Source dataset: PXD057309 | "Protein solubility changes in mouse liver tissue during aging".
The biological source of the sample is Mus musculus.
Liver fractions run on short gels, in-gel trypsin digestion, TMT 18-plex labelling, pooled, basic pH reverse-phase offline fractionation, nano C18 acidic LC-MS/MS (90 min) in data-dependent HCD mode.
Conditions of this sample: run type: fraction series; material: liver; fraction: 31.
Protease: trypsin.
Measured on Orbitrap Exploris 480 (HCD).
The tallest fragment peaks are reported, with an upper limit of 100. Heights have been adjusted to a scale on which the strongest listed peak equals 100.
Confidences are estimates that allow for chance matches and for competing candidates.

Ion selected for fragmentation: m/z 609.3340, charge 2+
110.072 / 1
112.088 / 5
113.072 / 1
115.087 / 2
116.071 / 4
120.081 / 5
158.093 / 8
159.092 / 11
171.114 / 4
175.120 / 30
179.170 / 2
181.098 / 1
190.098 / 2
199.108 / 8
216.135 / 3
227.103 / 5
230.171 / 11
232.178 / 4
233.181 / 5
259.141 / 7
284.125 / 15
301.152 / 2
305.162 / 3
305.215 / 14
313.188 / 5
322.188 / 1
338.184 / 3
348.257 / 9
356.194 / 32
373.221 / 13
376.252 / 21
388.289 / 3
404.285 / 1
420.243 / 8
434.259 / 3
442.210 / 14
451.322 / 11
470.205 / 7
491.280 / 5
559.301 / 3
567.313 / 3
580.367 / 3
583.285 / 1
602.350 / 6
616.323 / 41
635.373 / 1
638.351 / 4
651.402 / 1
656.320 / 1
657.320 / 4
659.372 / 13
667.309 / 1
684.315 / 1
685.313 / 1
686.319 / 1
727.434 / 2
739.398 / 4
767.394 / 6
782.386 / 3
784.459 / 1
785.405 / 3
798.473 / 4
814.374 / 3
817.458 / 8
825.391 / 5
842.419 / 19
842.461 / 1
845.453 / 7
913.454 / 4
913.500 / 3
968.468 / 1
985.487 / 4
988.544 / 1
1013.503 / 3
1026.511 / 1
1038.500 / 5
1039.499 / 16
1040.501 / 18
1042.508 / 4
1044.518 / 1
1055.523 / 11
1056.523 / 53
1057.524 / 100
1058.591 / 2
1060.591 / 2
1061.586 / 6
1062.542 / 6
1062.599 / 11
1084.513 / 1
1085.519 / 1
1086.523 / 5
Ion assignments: y(1) +R (175.120), y(3) +PT (373.221), y(4) +W (559.301), y(5) +G (616.323), y(7) +PE (842.419), b(1) +(tmtpro)-A (376.252), b(3) +PE (602.350), b(4) +G (659.372), b(5) +W (845.453), y(1)-NH3 (158.093), y(2)-NH3 (259.141), y(3)-NH3 (356.194), y(7)-NH3 (825.391), a(1) (348.257), a(5) (817.458), PEG internal (284.125), GWPT internal (442.210), PEGW internal (470.205), imm R-NH3 (112.088), imm W (159.092), intact tag (305.215)
Candidates, best first: {"(tmtpro)-APEGWPTR": 0.95}
Mods: a TMTpro tag on the N-terminus
Calculated mass: 1216.6525 Da
Mass error: +0.8 ppm
Explained intensity: 41%
Cleavages seen: 5 of 7
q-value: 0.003
Species: Mus musculus